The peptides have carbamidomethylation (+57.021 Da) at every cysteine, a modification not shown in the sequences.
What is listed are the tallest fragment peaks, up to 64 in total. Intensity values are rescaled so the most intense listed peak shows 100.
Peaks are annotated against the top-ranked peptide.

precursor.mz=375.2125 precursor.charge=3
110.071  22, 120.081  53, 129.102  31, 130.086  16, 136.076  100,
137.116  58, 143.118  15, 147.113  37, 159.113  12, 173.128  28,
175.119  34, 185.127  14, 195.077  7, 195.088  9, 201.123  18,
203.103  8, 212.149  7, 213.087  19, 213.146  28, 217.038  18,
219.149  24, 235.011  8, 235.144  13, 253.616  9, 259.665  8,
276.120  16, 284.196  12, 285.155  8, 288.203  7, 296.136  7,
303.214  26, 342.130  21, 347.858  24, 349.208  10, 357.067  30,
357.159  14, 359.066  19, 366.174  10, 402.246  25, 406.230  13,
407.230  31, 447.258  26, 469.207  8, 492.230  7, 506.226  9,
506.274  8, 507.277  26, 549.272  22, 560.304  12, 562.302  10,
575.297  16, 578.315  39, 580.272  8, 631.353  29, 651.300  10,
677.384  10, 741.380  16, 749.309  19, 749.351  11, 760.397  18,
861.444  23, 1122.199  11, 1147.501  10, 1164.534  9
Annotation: y2 212.149; y3 349.208; y4 406.230; y5 507.277; y6 578.315; y7 677.384; y1-H2O 137.116; y6-H2O 560.304; int. TGH 296.136; immonium H 110.071; immonium F 120.081; immonium Y 136.076
Peptide candidates: {"YK(+8.01)FVATGHGK(+8.01)": 0.95}
Formula: C40[13C]12H78N10[15N]4O13
Precursor mass error: -0.0 ppm
Intensity explained: 29%
Cleavages seen: 6 of 9
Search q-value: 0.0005
From protein: Lymphocyte-specific protein 1 (LSP1, P33241)
Location: 318-327
Taxon: Homo sapiens
Measured neutral mass: 1122.616 Da

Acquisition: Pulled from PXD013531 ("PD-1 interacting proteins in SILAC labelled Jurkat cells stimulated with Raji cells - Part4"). The sample derives from Homo sapiens. Recorded for this sample: strain: Jurkat T cells with heavy-labelled Raji B cells; material: PD-1-OST affinity-purified complexes from cell lysate; extract: Strep-Tactin affinity purification. Proteins were cut into peptides with trypsin. Mass spectrometer: Orbitrap Fusion Lumos. These are deconvoluted peaks, so an ion of higher charge, the precursor included, can appear at its 1+ m/z.